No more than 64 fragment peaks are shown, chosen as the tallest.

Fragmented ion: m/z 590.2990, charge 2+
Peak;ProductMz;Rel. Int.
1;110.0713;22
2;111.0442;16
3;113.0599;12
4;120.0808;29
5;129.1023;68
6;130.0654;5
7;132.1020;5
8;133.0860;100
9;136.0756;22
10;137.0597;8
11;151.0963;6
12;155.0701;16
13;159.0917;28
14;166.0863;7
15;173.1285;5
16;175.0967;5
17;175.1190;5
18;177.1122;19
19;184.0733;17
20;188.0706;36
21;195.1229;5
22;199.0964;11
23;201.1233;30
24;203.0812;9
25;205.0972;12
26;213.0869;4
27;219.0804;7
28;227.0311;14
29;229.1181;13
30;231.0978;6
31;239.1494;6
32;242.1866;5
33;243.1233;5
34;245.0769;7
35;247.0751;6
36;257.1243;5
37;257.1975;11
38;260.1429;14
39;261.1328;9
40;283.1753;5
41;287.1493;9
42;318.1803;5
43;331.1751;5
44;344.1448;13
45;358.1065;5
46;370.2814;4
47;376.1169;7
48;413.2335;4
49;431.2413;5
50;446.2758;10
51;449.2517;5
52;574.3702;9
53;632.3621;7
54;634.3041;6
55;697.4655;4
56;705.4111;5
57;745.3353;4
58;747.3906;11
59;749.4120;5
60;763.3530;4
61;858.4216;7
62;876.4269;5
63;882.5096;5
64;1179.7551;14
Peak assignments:
- 201.1233: a2
- 159.0917: imm. W
- 229.1181: b2
- 344.1448: b3
- 205.0972: y1
- 446.2758: y3
- 574.3702: y4
- 705.4111: y5
- 318.1803: y2
Candidate peptides:
1. VEDMMKKLW (99%)
Modified residues: none
Precursor error: +0.6 ppm
Explained intensity: 16%
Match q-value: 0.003
Measured neutral mass: 1178.583 Da

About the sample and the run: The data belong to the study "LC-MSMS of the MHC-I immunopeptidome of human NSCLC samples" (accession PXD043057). Sample from Homo sapiens. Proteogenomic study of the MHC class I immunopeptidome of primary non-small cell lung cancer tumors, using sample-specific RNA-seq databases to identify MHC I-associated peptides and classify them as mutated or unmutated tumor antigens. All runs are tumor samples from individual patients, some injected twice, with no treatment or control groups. Conditions of this sample: material: lung tumor tissue; clinical group: non-small cell lung carcinoma; extract: MHC class I immunoprecipitation (W6/32), eluted peptides. No enzymatic digestion preceded the measurement of these peptides. Acquisition was done on orbitrap.